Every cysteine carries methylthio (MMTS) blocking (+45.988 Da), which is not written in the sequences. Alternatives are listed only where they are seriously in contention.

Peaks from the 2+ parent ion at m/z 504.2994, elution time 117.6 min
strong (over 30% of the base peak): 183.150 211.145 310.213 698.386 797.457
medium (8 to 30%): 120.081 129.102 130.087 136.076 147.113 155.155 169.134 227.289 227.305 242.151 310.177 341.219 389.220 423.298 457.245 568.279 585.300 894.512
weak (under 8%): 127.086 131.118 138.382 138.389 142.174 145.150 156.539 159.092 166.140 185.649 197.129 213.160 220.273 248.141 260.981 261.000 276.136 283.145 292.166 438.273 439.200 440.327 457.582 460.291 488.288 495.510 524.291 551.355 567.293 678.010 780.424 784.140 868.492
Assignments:
F immonium 120.08
y(1)-H2O 129.10
y(1)-NH3 130.09
Y immonium 136.08
y(1) 147.11
a(2) 183.15
b(2) 211.15
VL internal 213.16
LQ internal 242.15
QF-CO internal 248.14
QF internal 276.14
y(2)-H2O 292.17
y(2) 310.18
b(3) 310.21
VLQ internal 341.22
LQF internal 389.22
b(4) 423.30
QFY internal 439.20
y(3) 457.25
VLQF internal 488.29
b(5) 551.36
y(4)-H2O 567.29
y(4)-NH3 568.28
y(4) 585.30
y(5) 698.39
y(6)-NH3 780.42
y(6) 797.46
y(7) 868.49
Possible identities:
1) [+26.0157]-LAVLQFYK [0.85]
2) something else [0.15]
Monoisotopic mass: 1006.5852 Da
Error: -0.9 ppm
Intensity explained: 80%
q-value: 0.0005
Order not fixed by the main ion series: none

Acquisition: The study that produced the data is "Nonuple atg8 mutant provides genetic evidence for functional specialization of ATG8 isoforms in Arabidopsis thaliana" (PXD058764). The origin of the sample is Arabidopsis thaliana. Recorded for this sample: strain: Col-0; material: seedlings, 7-day-old; extract: streptavidin pull-down of biotinylated proteins, on-bead trypsin digest. Proteins were cut into peptides with trypsin. The fragmentation method was HCD, and the measurements were made on Orbitrap Exploris 480.